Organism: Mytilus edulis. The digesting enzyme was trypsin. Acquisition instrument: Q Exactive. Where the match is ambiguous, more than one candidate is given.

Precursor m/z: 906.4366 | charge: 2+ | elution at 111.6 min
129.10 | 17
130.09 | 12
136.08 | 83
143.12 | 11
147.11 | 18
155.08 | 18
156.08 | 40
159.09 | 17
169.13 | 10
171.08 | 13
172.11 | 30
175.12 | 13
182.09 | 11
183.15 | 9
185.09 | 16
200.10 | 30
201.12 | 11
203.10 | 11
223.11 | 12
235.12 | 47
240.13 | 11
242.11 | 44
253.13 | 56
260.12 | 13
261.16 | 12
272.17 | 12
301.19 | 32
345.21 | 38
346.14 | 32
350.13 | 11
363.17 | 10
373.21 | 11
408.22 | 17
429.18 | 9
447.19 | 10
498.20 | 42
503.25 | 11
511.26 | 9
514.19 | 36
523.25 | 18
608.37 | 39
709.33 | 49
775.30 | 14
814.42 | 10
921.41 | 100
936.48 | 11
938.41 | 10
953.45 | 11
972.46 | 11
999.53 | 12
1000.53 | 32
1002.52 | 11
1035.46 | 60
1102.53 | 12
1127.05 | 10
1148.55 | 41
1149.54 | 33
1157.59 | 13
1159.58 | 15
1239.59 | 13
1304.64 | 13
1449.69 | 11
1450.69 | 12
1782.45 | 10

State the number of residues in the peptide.
It has 15 residues.

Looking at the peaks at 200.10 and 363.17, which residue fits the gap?
gap=163.07; residue=tyrosine (Y); residue mass=163.06

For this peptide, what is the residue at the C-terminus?
Lysine, written K.

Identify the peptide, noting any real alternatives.
QAYTSIINPDWDFNK [0.99]

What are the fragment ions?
[(129.10, "y1-H2O"), (130.09, "y1-NH3"), (136.08, "Imm-Y"), (147.11, "y1"), (159.09, "Imm-W"), (172.11, "a2"), (182.09, "b2-H2O"), (200.10, "b2"), (261.16, "y2"), (346.14, "b3-NH3"), (363.17, "b3"), (408.22, "y3"), (447.19, "b4-NH3"), (514.19, "int. PDWD"), (523.25, "y4"), (709.33, "y5"), (775.30, "int. PDWDFN"), (921.41, "y7"), (1035.46, "y8"), (1148.55, "y9"), (1449.69, "y12"), (1450.69, "y12 iso1")]